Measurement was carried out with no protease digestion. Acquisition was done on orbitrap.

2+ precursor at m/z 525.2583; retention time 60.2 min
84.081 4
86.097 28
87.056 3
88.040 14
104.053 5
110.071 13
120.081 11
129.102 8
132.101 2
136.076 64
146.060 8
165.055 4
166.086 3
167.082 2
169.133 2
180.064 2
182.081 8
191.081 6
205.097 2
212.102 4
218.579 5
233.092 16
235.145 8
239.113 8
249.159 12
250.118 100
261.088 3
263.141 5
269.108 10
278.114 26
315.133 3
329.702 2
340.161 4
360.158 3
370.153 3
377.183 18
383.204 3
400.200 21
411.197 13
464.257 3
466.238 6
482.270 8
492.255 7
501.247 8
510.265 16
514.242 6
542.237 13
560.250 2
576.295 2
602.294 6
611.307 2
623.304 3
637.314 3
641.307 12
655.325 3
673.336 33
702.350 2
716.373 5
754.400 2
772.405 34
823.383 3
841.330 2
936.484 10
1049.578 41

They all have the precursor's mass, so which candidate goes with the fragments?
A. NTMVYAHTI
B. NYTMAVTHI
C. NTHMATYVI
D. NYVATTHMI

D, i.e. NYVATTHMI. b and y ions matched: 1 for A, 4 for B, 1 for C and 9 for D.

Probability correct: 99%
Annotation:
mz,ion
86.097,immonium L/I
87.056,a1
104.053,immonium M
110.071,immonium H
132.101,y1
136.076,immonium Y
239.113,internal TH
250.118,a2
261.088,b2-NH3
263.141,y2
269.108,internal HM
278.114,b2
340.161,internal TTH
360.158,b3-NH3
370.153,internal THM
377.183,b3
400.200,y3
411.197,internal ATTH
501.247,y4
602.294,y5
655.325,y6-H2O
673.336,y6
754.400,y7-H2O
772.405,y7